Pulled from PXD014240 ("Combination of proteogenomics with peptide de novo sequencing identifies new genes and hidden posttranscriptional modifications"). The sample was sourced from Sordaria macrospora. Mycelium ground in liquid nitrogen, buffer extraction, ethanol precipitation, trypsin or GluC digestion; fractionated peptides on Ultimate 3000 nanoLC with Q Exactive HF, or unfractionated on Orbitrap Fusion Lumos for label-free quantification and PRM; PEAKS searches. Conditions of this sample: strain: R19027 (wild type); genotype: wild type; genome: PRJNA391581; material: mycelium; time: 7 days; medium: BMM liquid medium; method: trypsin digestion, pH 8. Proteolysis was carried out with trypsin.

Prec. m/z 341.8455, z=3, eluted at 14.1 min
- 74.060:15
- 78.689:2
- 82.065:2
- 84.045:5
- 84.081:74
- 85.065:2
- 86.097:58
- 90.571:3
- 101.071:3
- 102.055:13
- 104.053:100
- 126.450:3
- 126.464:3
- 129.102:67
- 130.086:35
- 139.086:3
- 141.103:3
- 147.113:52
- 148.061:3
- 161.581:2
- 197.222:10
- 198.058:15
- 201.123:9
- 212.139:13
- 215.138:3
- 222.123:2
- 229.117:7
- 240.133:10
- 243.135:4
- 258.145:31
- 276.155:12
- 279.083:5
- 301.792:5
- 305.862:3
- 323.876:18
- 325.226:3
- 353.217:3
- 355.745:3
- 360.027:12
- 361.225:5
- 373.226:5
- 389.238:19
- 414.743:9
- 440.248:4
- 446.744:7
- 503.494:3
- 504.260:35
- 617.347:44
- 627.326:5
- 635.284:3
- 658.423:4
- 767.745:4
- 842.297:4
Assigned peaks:
mz,ion
74.060,y1++
84.045,imm(E-H2O)
84.081,imm(K-NH3)
86.097,imm(L/I)
102.055,imm(E)
104.053,imm(M)
129.102,y1-H2O
130.086,y1-NH3
147.113,y1
201.123,internal ID-CO
215.138,internal IE-CO
229.117,internal ID
243.135,internal IE
258.145,y2-H2O
276.155,y2
279.083,b2
373.226,y6++
389.238,y3
414.743,y7-CH4SO++
446.744,y7++
504.260,y4
617.347,y5
635.284,b5
Proposed peptide: MM(+15.99)KIDIEK
Probability correct: 75%
Other possibilities: M(+15.99)MKIDIEK, probability 25%
These differ only in where the modification sits.
Organism: Sordaria macrospora | Observed mass: 1022.515 Da